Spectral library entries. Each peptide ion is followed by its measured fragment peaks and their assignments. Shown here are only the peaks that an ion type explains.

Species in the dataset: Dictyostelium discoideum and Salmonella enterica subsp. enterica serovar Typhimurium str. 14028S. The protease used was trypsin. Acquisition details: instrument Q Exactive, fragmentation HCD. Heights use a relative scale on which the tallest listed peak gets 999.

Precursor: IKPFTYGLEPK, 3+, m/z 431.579
102.055 38 imm(E)
120.081 261 imm(F)
129.102 562 y1-H2O+
130.086 55 y1-NH3+
136.075 758 imm(Y)
143.118 134 internal-GL-CO
147.112 149 y1+
171.112 71 internal-GL
217.133 197 internal-PF-CO
226.154 163 y2-H2O+
244.165 999 y2+
245.128 132 internal-PF
249.123 42 internal-FT
328.165 119 internal-PFT-H2O
346.175 116 internal-PFT
355.196 253 y3-H2O+
373.210 46 y3+
474.271 60 internal-KPFT
486.293 56 y4+
517.270 35 y9-H2O++
543.311 441 y5+
590.323 43 y10++
706.375 151 y6+
936.476 36 y8-H2O+
954.492 36 y8+
How sure: 0.99

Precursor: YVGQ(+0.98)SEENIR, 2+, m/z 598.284
102.055 41 imm(E)
136.075 999 imm(Y)
158.092 41 y1-NH3+
175.119 151 y1+
235.144 900 a2+
263.139 186 b2+
288.202 63 y2+
402.242 68 y3+
531.286 46 y4+
660.327 42 y5+
747.361 201 y6+
876.402 39 y7+
915.409 41 y8-H2O+
933.425 944 y8+
1032.487 89 y9+
How sure: 0.99